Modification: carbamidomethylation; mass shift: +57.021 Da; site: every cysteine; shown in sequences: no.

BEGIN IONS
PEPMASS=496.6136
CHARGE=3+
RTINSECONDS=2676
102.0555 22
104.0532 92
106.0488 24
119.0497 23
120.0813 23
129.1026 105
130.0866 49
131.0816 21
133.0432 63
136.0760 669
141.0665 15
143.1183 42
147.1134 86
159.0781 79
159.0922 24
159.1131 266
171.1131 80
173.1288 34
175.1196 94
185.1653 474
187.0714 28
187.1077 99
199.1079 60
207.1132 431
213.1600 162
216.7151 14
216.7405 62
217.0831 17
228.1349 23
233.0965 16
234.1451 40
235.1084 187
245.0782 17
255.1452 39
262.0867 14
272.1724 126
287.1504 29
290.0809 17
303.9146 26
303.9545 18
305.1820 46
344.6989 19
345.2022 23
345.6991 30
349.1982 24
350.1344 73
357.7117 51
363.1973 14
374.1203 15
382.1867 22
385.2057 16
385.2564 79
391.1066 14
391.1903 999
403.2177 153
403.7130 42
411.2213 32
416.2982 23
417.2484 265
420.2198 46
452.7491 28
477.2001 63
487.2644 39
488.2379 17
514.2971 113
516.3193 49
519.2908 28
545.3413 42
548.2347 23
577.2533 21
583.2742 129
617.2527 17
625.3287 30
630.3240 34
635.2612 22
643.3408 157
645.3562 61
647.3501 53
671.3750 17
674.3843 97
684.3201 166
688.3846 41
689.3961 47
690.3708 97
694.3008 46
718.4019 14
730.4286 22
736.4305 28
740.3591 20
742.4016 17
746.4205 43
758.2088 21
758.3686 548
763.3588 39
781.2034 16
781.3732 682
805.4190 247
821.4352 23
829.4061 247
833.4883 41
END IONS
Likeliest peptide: KKEEQVVQVWSK
Confidence in the match: fairly confident
Mods: none
Theoretical neutral mass: 1486.8144 Da
Error: +3.1 ppm
Share of listed intensity explained: 8%
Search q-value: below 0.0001
Neutral mass: 1486.819 Da
Residues the ladder does not order: E3-Q5
Peaks accounted for:
643.3408 b5
129.1026 b2++
147.1134 y1
647.3501 y5
130.0866 y1-NH3
420.2198 y3
746.4205 y6
234.1451 y2
630.3240 y5-NH3
625.3287 b5-H2O
519.2908 y4
159.0922 imm(W)
102.0555 imm(E)
742.4016 b6
671.3750 b11++
363.1973 b6-NH3++
Likely co-fragmented peptide: YADEEIPR (2+, m/z 496.74): y1 175.1196, b2 235.1084, y2 272.1724, b3 350.1344, y3 385.2564, y4 514.2971, y6 758.3686, y7 829.4061

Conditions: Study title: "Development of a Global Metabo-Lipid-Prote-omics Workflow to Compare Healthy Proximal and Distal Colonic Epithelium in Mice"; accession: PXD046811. Species sampled: Mus musculus. The peptides result from digestion with trypsin. Acquisition details: instrument Q Exactive HF-X, fragmentation HCD.